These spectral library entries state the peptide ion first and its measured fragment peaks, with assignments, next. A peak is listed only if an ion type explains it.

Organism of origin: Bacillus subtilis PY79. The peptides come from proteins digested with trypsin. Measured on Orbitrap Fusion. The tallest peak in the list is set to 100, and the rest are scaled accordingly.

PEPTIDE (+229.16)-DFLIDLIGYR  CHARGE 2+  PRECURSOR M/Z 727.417
112.087(2) [Imm-R-NH3]
120.081(9) [Imm-F]
136.076(17) [Imm-Y]
158.093(10) [y1-NH3]
175.119(29) [y1]
193.098(12) [internal GY-CO]
221.093(3) [internal GY]
229.119(6) [internal ID]
230.171(30) [cleaved tag]
233.166(3) [internal FL-CO]
261.161(4) [internal FL]
321.157(8) [y2-NH3]
338.184(3) [y2]
342.204(8) [internal LID]
345.198(39) [b1]
378.179(14) [y3-NH3]
395.205(8) [y3]
464.272(14) [a2]
489.273(4) [internal FLID]
491.264(4) [y4-NH3]
492.267(32) [b2]
508.290(6) [y4]
577.357(10) [a3]
604.352(2) [y5-NH3]
605.352(41) [b3]
621.374(75) [y5]
718.438(18) [b4]
736.402(9) [y6]
833.464(100) [b5]
849.487(5) [y7]
918.550(4) [a6]
946.547(26) [b6]
962.569(4) [y8]
1059.634(4) [b7]
1109.638(9) [y9]
Confidence in the match: secure, 99%

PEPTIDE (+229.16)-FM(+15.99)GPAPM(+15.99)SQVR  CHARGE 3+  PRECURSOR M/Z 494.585
158.093(6) [y1-NH3]
175.119(28) [y1]
230.171(26) [cleaved tag]
257.161(5) [y2-NH3]
349.245(11) [a1]
377.240(32) [b1]
460.277(6) [b2-CH4SO]
489.279(21) [y4]
517.299(27) [b3-CH4SO]
524.276(38) [b2]
553.302(13) [a3]
572.317(27) [y5-CH4SO]
581.297(100) [b3]
636.315(11) [y5]
669.370(86) [y6-CH4SO]
685.389(7) [b5-CH4SO]
721.392(13) [a5]
733.368(31) [y6]
740.406(7) [y7-CH4SO]
749.387(11) [b5]
Confidence in the match: secure, 99%

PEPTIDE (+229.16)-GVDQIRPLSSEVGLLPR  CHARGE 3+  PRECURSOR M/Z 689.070
112.087(3) [Imm-R-NH3]
158.093(2) [y1-NH3]
175.119(5) [y1]
230.171(8) [cleaved tag]
255.146(13) [y2-NH3]
272.172(7) [y2]
287.192(2) [b1]
358.266(2) [a2]
368.231(2) [y3-NH3]
385.257(2) [y3]
489.782(2) [b7-NH3++]
501.289(22) [b3]
555.363(3) [y5]
629.347(19) [b4]
641.872(2) [b10++]
654.431(8) [y6]
714.438(2) [a5]
742.431(4) [b5]
840.980(11) [b14++]
870.507(6) [y8]
881.506(9) [b6-NH3]
898.533(8) [b6]
939.528(2) [y9-H2O]
957.538(13) [y9]
1070.622(5) [y10]
1149.664(4) [y11-H2O]
1167.675(40) [y11]
1306.749(8) [y12-NH3]
1383.783(10) [a11]
1411.778(22) [b11]
1510.848(8) [b12]
1539.870(4) [a13]
1546.910(3) [y14-H2O]
1564.921(27) [y14]
1567.860(58) [b13]
1679.949(6) [y15]
1794.035(6) [b15]
2065.201(100) [p]
Confidence in the match: secure, 99%